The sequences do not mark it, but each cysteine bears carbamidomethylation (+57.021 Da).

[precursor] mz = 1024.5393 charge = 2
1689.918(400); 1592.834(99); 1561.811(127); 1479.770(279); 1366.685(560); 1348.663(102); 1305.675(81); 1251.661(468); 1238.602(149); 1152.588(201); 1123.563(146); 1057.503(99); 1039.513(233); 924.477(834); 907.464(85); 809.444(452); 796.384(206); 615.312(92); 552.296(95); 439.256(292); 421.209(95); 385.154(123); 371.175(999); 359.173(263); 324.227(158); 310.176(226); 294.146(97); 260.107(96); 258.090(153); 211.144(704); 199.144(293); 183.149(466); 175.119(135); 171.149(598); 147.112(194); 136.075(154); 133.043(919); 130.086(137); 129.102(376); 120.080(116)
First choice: VVCPLIDVIDDRTLEYK
Probability correct: 99%
Other contenders: n/a
Formula: C91H150N22O29S | Monoisotopic mass: 2047.0660 Da | Share of listed intensity explained: 88% | Cleavages seen: 13 of 16
Peak labels:
mz,ion
147.112,y1 +K
310.176,y2 +Y
552.296,y4 +LE
809.444,y6 +RT
924.477,y7 +D
1039.513,y8 +D
1152.588,y9 +I
1251.661,y10 +V
1366.685,y11 +D
1479.770,y12 +I
1592.834,y13 +L
1689.918,y14 +P
199.144,b2 +VV
359.173,b3 +C
129.102,y1-18
130.086,y1-17
421.209,y3-18
907.464,y7-17
1348.663,y11-18
171.149,a2
183.149,internal PL-28
211.144,internal PL
258.090,internal CP
260.107,internal VC
324.227,internal PLI
371.175,internal CPL
439.256,internal PLID
133.043,Imm-C(cam)
136.075,Imm-Y

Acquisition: The sample: run type: standard. Fragmentation used: HCD. No biological sample was used; the peptides were synthesised.